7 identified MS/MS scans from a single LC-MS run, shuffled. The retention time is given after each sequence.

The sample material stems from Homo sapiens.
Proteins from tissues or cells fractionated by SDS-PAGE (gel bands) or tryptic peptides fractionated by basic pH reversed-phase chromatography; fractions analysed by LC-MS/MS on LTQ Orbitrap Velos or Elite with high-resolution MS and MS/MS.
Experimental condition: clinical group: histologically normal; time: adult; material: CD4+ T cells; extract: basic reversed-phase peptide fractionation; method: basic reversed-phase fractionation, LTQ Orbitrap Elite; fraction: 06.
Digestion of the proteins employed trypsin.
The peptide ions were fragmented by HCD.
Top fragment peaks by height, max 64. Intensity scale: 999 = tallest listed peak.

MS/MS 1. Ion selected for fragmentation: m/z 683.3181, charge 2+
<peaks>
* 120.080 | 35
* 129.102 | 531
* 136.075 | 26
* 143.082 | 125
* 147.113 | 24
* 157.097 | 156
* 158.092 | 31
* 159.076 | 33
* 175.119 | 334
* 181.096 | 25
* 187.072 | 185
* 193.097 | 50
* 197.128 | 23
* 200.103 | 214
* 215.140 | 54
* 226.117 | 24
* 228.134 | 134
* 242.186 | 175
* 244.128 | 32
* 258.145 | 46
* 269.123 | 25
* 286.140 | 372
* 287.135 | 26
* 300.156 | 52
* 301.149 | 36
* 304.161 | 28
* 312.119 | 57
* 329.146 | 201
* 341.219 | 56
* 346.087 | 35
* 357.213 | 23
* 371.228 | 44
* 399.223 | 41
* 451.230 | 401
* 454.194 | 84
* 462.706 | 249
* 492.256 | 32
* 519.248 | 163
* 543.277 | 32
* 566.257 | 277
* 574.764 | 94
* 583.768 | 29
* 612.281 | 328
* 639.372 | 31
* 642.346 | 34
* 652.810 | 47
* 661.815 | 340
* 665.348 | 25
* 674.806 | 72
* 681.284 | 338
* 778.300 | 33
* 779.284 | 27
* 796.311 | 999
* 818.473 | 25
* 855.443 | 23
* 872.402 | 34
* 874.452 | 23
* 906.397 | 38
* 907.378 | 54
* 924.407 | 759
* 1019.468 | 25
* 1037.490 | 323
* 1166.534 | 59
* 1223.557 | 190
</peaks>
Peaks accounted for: 175.119 y1; 304.161 y2; 451.230 y3; 566.257 y4; 681.284 y5; 796.311 y6; 924.407 y7; 462.706 y7²⁺; 1037.490 y8; 519.248 y8²⁺; 1166.534 y9; 583.768 y9²⁺; 1223.557 y10; 612.281 y10²⁺; 143.082 b1; 200.103 b2; 329.146 b3; 158.092 y1-NH3; 287.135 y2-NH3; 778.300 y6-H2O; 779.284 y6-NH3; 906.397 y7-H2O; 907.378 y7-NH3; 454.194 y7-NH3²⁺; 574.764 y9-H2O²⁺; 301.149 a3; 674.806 prec-NH3²⁺; 159.076 GE-CO internal; 187.072 GE internal; 242.186 LK internal; 244.128 KD internal; 300.156 GEL internal; 346.087 DDD internal; 357.213 LKD internal; 371.228 ELK internal; 120.080 imm. F
Proposed peptides:
  [Carbamyl]-VGELKDDDFER, almost certain, 99%
tR = 46.6 min

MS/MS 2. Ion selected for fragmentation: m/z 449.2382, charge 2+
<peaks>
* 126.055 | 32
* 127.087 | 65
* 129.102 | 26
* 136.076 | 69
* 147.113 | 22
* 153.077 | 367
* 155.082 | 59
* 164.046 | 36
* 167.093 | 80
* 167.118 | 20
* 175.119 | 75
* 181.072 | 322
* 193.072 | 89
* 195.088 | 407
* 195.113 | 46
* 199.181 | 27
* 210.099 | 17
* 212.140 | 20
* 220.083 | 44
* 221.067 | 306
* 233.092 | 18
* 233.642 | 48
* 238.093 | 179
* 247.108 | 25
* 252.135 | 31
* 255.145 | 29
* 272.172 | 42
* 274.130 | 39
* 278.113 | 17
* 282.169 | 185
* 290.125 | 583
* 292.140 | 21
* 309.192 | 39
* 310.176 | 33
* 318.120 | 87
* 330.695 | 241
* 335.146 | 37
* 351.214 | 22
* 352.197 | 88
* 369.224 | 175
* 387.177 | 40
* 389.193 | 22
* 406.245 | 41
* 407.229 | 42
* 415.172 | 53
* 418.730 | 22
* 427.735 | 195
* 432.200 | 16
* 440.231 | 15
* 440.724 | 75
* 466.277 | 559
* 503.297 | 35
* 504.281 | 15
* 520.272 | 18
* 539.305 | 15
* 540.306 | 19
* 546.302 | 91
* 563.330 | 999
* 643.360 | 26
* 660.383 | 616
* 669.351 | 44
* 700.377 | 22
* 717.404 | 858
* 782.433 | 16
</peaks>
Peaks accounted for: 175.119 y1; 272.172 y2; 369.224 y3; 466.277 y4; 233.642 y4²⁺; 563.330 y5; 282.169 y5²⁺; 660.383 y6; 330.695 y6²⁺; 717.404 y7; 181.072 b1; 238.093 b2; 335.146 b3; 432.200 b4; 255.145 y2-NH3; 351.214 y3-H2O; 352.197 y3-NH3; 546.302 y5-NH3; 643.360 y6-NH3; 700.377 y7-NH3; 220.083 b2-H2O; 153.077 a1; 210.099 a2; 440.231 prec-H2O²⁺; 440.724 prec-NH3²⁺; 127.087 GP-CO internal; 155.082 GP internal; 167.118 PP-CO internal; 195.113 PP internal; 252.135 GPP internal
Proposed peptides:
  [Carbamyl]-HGPPPPPR, almost certain, 99%
tR = 13.1 min

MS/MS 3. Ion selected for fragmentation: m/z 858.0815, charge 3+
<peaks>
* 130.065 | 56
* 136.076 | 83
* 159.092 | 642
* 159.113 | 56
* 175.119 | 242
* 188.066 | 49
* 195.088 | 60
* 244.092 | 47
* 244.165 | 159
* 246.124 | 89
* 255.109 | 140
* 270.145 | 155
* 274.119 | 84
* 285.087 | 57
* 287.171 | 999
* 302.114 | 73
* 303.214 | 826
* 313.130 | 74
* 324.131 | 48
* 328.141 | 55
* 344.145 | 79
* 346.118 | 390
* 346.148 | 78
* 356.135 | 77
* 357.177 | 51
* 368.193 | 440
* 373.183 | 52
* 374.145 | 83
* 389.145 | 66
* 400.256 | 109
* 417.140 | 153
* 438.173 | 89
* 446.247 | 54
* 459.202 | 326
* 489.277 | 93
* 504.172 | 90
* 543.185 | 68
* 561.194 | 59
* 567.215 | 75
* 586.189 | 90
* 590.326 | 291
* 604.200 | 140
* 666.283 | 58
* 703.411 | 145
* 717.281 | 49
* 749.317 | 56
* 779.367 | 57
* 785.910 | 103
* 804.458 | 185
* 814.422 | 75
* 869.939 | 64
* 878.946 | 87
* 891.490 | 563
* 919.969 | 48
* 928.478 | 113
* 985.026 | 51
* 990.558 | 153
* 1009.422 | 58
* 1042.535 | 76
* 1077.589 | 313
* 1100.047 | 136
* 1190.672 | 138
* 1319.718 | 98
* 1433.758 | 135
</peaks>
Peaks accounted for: 175.119 y1; 303.214 y2; 489.277 y4; 590.326 y5; 703.411 y6; 804.458 y7; 891.490 y8; 446.247 y8²⁺; 990.558 y9; 1077.589 y10; 1190.672 y11; 1319.718 y12; 1433.758 y13; 785.910 y14²⁺; 814.422 y15²⁺; 878.946 y16²⁺; 928.478 y17²⁺; 985.026 y18²⁺; 1042.535 y19²⁺; 1100.047 y20²⁺; 188.066 b2; 374.145 b3; 604.200 b5; 717.281 b6; 869.939 y16-H2O²⁺; 919.969 y17-NH3²⁺; 356.135 b3-H2O; 586.189 b5-H2O; 346.148 a3; 195.088 GH internal; 244.092 NE internal; 246.124 SW-CO internal; 274.119 SW internal; 302.114 WD internal; 324.131 EGH internal; 344.145 DDL internal; 357.177 NEL internal; 389.145 SWD internal; 417.140 WDD internal; 438.173 EGHN internal; 504.172 SWDD internal; 159.092 imm. W
Proposed peptides:
  [Carbamyl]-GSWDDLVEGHNELSVSTLTADKR, almost certain, 99%
tR = 60.8 min

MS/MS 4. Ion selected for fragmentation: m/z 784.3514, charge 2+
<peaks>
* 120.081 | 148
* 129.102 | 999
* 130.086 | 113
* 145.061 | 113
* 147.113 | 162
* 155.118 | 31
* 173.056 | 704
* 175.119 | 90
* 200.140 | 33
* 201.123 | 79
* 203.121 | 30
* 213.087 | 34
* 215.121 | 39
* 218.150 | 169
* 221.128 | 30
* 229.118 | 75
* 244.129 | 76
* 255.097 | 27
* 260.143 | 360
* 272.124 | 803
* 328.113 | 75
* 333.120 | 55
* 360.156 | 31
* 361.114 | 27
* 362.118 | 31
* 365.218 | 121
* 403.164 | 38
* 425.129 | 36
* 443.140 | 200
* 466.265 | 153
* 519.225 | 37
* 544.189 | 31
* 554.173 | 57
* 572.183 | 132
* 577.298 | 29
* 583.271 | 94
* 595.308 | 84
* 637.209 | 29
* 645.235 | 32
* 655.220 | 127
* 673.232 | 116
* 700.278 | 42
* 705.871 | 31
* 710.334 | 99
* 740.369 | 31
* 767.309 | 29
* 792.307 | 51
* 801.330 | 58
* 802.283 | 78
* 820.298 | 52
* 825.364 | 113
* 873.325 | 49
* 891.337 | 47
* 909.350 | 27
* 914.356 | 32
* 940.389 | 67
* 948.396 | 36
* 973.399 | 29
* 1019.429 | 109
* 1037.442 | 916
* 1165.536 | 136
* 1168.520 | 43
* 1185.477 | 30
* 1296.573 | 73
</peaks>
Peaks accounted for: 147.113 y1; 218.150 y2; 365.218 y3; 466.265 y4; 595.308 y5; 710.334 y6; 825.364 y7; 940.389 y8; 1037.442 y9; 519.225 y9²⁺; 1165.536 y10; 583.271 y10²⁺; 1296.573 y11; 173.056 b1; 272.124 b2; 403.164 b3; 973.399 b8; 129.102 y1-H2O; 130.086 y1-NH3; 200.140 y2-H2O; 201.123 y2-NH3; 577.298 y5-H2O; 1019.429 y9-H2O; 1185.477 b10-H2O; 145.061 a1; 244.129 a2; 213.087 PD internal; 260.143 MK internal; 328.113 PDD internal; 443.140 PDDD internal; 572.183 PDDDE internal; 673.232 PDDDET internal; 120.081 imm. F
Proposed peptides:
  [Carbamyl]-EVMKPDDDETFAK, almost certain, 99%
tR = 38.0 min

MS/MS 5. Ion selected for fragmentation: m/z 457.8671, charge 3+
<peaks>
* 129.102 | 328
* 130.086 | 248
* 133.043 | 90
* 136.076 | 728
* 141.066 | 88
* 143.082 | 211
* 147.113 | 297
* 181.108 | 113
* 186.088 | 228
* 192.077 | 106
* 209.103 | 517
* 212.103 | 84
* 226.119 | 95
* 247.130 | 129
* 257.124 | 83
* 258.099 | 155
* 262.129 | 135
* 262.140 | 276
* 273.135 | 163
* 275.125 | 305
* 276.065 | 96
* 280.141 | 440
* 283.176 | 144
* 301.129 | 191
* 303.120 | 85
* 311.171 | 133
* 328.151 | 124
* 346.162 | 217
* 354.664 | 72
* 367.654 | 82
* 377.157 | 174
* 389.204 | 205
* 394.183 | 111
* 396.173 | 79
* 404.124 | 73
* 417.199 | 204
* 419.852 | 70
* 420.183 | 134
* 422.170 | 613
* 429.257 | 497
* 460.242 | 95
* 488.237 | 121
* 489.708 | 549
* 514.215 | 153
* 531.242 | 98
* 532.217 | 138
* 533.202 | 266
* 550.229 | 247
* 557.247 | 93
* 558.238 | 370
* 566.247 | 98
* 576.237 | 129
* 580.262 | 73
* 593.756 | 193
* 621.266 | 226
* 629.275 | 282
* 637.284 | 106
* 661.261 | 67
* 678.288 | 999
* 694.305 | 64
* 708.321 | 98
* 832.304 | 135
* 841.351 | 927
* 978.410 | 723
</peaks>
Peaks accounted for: 147.113 y1; 262.140 y2; 422.170 y3; 550.229 y4; 621.266 y5; 678.288 y6; 841.351 y7; 978.410 y8; 489.708 y8²⁺; 558.238 y9²⁺; 593.756 y10²⁺; 396.173 y10³⁺; 629.275 y11²⁺; 419.852 y11³⁺; 186.088 b2; 257.124 b3; 394.183 b4; 531.242 b5; 694.305 b6; 129.102 y1-H2O; 130.086 y1-NH3; 532.217 y4-H2O; 533.202 y4-NH3; 661.261 y6-NH3; 143.082 AA internal; 181.108 AH-CO internal; 209.103 AH internal; 247.130 HH-CO internal; 273.135 HY-CO internal; 275.125 HH internal; 276.065 C[Carbamidomethyl]D internal; 280.141 AAH internal; 301.129 HY internal; 346.162 AHH internal; 404.124 QC[Carbamidomethyl]D internal; 417.199 AAHH internal; 133.043 imm. C(cam); 136.076 imm. Y
Proposed peptides:
  [Carbamyl]-AAAHHYGAQC[Carbamidomethyl]DK, almost certain, 99%
tR = 11.4 min

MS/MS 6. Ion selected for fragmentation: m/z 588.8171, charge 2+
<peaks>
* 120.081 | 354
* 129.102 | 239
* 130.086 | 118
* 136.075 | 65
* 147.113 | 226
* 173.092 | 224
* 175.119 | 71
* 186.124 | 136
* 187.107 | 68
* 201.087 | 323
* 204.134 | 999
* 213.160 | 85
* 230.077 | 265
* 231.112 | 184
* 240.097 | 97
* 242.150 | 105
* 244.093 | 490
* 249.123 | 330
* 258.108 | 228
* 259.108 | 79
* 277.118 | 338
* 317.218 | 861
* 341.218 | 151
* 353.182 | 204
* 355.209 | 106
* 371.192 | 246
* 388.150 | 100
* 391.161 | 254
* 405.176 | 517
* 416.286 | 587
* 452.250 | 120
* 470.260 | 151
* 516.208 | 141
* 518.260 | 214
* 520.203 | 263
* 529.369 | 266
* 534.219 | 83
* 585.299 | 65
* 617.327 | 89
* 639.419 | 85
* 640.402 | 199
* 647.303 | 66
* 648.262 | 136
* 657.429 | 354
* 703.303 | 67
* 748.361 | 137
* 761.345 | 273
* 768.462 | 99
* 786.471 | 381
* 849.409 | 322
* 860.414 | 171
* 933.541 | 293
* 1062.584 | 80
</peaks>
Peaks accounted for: 147.113 y1; 204.134 y2; 317.218 y3; 416.286 y4; 529.369 y5; 657.429 y6; 786.471 y7; 933.541 y8; 1062.584 y9; 244.093 b2; 391.161 b3; 520.203 b4; 648.262 b5; 761.345 b6; 860.414 b7; 129.102 y1-H2O; 130.086 y1-NH3; 186.124 y2-H2O; 187.107 y2-NH3; 640.402 y6-NH3; 768.462 y7-H2O; 213.160 IV internal; 240.097 EQ-H2O internal; 242.150 QI internal; 249.123 EF-CO internal; 258.108 EQ internal; 259.108 EF-H2O internal; 277.118 EF internal; 341.218 QIV internal; 353.182 EQI-H2O internal; 371.192 EQI internal; 405.176 FEQ internal; 470.260 EQIV internal; 518.260 FEQI internal; 534.219 EFEQ internal; 120.081 imm. F
Proposed peptides:
  [Carbamyl]-AEFEQIVLGK, almost certain, 99%
tR = 67.9 min

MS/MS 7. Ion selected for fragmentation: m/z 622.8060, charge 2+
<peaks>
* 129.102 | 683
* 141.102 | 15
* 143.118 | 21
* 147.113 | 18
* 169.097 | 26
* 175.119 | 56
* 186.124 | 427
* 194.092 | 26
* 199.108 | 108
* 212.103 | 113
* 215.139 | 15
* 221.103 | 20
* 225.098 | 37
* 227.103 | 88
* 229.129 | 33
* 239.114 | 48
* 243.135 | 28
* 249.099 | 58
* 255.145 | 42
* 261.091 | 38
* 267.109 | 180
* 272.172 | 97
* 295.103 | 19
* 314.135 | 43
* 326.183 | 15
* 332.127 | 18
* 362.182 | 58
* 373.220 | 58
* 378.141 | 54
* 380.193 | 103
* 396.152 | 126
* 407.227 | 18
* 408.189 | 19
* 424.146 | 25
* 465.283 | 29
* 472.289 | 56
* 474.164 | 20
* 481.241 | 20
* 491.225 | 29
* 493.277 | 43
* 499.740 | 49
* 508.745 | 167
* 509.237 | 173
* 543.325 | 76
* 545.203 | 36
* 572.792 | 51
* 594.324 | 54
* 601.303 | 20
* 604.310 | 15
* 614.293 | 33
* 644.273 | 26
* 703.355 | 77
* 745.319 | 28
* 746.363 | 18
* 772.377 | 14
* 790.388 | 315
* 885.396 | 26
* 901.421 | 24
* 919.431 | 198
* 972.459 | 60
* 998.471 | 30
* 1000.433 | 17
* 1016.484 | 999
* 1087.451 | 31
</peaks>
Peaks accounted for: 175.119 y1; 272.172 y2; 373.220 y3; 472.289 y4; 543.325 y5; 703.355 y6; 790.388 y7; 919.431 y8; 1016.484 y9; 508.745 y9²⁺; 572.792 y10²⁺; 229.129 b2; 326.183 b3; 255.145 y2-NH3; 772.377 y7-H2O; 901.421 y8-H2O; 998.471 y9-H2O; 499.740 y9-H2O²⁺; 212.103 b2-NH3; 614.293 prec-NH3²⁺; 199.108 TP internal; 227.103 PE internal; 314.135 PES internal; 474.164 PESC[Carbamidomethyl] internal; 545.203 PESC[Carbamidomethyl]A internal; 644.273 PESC[Carbamidomethyl]AV internal
Proposed peptides:
  [Carbamyl]-GKPESC[Carbamidomethyl]AVTPR, almost certain, 99%
tR = 15.2 min